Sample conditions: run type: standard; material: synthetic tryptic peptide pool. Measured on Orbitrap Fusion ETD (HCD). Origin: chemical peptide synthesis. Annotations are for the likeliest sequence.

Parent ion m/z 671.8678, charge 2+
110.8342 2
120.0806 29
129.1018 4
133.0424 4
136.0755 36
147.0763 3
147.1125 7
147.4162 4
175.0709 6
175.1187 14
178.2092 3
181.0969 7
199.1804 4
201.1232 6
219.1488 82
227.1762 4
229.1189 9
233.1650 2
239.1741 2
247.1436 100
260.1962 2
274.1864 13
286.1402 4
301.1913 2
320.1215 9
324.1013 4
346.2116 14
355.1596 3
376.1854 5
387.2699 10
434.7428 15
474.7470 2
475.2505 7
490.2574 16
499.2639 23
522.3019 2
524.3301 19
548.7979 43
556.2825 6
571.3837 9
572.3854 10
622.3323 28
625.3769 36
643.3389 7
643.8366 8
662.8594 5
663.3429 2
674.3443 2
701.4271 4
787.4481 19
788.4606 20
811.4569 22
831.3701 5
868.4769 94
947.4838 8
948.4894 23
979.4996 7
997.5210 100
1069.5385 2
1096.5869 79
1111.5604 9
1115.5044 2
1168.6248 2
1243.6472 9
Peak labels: y8 (997.5210), b2 (247.1436), y7 (868.4769), a2 (219.1488), y9 (1096.5869), y9++ (548.7979), y5 (625.3769), imm F (120.0806), y10++ (622.3323), y8++ (499.2639), y6 (811.4569), y4 (524.3301), y8-H2O++ (490.2574), y7++ (434.7428), b3 (346.2116), y1 (175.1187), y2 (274.1864), y3 (387.2699), y10 (1243.6472), internal-VE (229.1189), b4 (475.2505), internal-VE-CO (201.1232), parent-H2O++ (662.8594), internal-FVE (376.1854), internal-VEG (286.1402), b9 (1069.5385)
Sequence: VFVEGWTHLVR
Conf.: 99%
Matched intensity: 75%
Backbone bonds with an ion: 10 of 10
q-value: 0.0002